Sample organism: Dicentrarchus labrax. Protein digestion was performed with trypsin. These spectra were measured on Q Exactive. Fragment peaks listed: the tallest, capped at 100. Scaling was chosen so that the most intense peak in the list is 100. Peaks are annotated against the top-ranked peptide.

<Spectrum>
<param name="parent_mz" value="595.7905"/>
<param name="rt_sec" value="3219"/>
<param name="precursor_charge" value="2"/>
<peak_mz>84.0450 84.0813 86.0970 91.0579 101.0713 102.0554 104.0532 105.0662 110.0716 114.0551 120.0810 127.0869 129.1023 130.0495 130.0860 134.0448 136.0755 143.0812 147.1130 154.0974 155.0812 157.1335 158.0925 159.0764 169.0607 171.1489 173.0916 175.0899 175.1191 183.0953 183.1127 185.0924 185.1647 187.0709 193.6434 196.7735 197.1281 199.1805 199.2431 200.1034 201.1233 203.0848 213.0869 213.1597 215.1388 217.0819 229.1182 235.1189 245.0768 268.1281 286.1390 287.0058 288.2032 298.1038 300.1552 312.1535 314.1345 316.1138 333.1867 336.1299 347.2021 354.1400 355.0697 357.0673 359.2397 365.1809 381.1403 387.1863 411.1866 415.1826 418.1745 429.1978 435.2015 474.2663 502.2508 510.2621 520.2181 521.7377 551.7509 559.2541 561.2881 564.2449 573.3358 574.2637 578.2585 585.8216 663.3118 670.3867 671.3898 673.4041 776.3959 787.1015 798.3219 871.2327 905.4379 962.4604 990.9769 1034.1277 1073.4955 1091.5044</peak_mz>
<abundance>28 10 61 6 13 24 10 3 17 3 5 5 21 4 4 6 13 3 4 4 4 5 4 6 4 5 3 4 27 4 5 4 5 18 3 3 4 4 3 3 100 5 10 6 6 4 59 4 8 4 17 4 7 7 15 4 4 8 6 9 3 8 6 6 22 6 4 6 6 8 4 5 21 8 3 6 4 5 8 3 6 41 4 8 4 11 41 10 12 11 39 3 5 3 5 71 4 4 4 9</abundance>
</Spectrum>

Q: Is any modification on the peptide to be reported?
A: No, none.

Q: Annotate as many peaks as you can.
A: 175.1191 (y1 +R), 435.2015 (y3 +ME), 564.2449 (y4 +E), 663.3118 (y5 +V), 776.3959 (y6 +L), 905.4379 (y7 +E), 962.4604 (y8 +G), 1091.5044 (y9 +E), 229.1182 (b2 +VE), 286.1390 (b3 +G), 415.1826 (b4 +E), 158.0925 (y1-NH3), 418.1745 (y3-NH3), 1073.4955 (y9-H2O), 268.1281 (b3-H2O), 201.1233 (a2), 387.1863 (a4), 159.0764 (int EG-CO), 169.0607 (int EG-H2O), 185.1647 (int LV-CO), 187.0709 (int EG), 213.1597 (int LV), 298.1038 (int EGE-H2O), 300.1552 (int GEL), 316.1138 (int EGE), 429.1978 (int EGEL), 84.0450 (imm. E-H2O), 86.0970 (imm. L/I), 102.0554 (imm. E), 104.0532 (imm. M)

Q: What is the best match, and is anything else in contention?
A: VEGELVEMER
Chance of being right: 99%

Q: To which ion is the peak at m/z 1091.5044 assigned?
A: Assignment for m/z 1091.5044: y9, i.e. the last 9 residues (EGELVEMER), charge 1+.

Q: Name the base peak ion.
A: Identity of m/z 201.1233: a2 - the first 2 residues (VE), charge 1+, minus CO.

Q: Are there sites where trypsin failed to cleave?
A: None were missed.

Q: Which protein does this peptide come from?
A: Myosin-10 (LOC127356306, A0A8C4I0B1), residues 902 to 911.